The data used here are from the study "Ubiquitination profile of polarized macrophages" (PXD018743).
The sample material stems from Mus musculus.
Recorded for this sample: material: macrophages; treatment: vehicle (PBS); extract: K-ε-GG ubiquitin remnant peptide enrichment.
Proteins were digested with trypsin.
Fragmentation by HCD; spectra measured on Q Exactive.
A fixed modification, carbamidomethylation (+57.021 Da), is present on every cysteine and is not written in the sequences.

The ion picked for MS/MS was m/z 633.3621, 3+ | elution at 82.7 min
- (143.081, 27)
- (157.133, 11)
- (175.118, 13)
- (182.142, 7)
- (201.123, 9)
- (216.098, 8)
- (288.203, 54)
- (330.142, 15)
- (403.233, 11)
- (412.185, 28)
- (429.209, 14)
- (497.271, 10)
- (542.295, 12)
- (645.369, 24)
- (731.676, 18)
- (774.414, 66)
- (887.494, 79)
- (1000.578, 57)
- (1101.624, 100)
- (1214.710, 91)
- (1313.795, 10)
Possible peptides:
1. AALSGANVLTLIEK(gg)DIR 99%
Matched intensity: 84%
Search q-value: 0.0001
Protein: Prolow-density lipoprotein receptor-related protein 1 (Lrp1, Q91ZX7)
Protein positions: 2362-2378
Precursor neutral mass: 1897.064 Da
What each peak is:
1101.624  y8
1214.710  y9
887.494  y6
774.414  y5
1000.578  y7
288.203  y2
143.081  b2
645.369  y4
330.142  int SGAN
175.118  y1
403.233  y3
201.123  int LS
216.098  int SGA